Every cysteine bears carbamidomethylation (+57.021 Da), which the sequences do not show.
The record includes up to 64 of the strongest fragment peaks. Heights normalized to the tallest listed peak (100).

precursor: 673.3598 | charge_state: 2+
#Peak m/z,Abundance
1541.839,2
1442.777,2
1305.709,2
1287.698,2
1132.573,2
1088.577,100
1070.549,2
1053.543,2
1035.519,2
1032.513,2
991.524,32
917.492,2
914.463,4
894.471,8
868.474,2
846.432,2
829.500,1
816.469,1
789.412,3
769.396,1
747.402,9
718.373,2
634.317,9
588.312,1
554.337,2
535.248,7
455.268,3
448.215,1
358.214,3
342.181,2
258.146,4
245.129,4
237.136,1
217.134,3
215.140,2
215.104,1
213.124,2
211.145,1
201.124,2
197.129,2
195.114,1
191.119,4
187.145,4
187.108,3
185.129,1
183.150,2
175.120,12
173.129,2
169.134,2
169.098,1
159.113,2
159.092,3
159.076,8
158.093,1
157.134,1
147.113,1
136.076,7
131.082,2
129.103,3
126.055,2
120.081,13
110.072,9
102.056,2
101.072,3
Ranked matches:
1. SAVPPFLVSSADR: 99%
Molecular formula: C60H96N16O19 | Monoisotopic mass: 1344.7038 Da | Error: +1.0 ppm | Organism: Streptomyces rimosus | Termini: one end was not made by the enzyme | Order taken from the database: S1-A2, S10-D12
Fragment ions: 175.12 [y1], 448.22 [y4], 535.25 [y5], 634.32 [y6], 747.40 [y7], 894.47 [y8], 991.52 [y9], 1088.58 [y10], 159.08 [b2], 258.15 [b3], 158.09 [y1-NH3], 131.08 [a2], 159.11 [internal VS-CO], 169.10 [internal VS-H2O], 169.13 [internal VP-CO], 187.11 [internal VS], 195.11 [internal PP], 197.13 [internal VP], 217.13 [internal PF-CO], 245.13 [internal PF], 342.18 [internal PPF], 358.21 [internal PFL], 455.27 [internal PPFL], 554.34 [internal PPFLV], 120.08 [imm. F]

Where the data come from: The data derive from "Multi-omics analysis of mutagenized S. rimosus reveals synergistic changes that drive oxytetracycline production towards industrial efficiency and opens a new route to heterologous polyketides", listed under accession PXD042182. The sample was prepared from Streptomyces rimosus subsp. rimosus. Proteins were proteolysed with trypsin. What were the spectra measured on? Q Exactive HF. Fragments with a clear isotope pattern were recalculated as singly charged ions.